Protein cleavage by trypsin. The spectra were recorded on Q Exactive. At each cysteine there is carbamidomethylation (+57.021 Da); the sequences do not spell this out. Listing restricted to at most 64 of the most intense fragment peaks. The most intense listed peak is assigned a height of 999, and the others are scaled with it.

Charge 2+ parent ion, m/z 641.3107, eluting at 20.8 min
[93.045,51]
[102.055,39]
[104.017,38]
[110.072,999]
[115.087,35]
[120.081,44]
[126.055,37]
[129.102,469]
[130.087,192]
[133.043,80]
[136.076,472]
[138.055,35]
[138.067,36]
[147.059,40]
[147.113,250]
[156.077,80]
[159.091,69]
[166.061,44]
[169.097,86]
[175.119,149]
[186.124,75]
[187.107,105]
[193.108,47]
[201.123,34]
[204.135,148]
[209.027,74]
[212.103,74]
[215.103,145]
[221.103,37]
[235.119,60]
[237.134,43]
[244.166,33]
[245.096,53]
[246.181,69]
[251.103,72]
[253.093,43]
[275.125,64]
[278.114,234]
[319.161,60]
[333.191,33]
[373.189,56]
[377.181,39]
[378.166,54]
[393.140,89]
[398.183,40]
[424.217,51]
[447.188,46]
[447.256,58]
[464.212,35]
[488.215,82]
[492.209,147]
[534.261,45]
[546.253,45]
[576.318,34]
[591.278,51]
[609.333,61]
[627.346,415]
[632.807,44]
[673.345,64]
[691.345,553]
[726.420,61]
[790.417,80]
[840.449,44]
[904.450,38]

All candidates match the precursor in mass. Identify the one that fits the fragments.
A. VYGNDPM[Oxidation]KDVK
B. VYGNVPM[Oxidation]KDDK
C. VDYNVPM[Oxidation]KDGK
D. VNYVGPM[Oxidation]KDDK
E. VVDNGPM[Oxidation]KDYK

C, which is VDYNVPM[Oxidation]KDGK. Matching b and y ions: 2 for A, 1 for B, 12 for C, 2 for D and 1 for E.

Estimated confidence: 99%
Peak labels: y1-H2O (129.10), y1-NH3 (130.09), immonium Y (136.08), y1 (147.11), y2-H2O (186.12), a2 (187.11), y2 (204.14), b2 (215.10), y3 (319.16), internal PM[Oxidation]K (373.19), internal YNV (377.18), b3 (378.17), internal DYN (393.14), y4 (447.26), a4 (464.21), internal PM[Oxidation]KD (488.22), b4 (492.21), y9^2+ (534.26), b5 (591.28), y6-CH4SO (627.35), y6 (691.35), y7-CH4SO (726.42), y7 (790.42), y8 (904.45)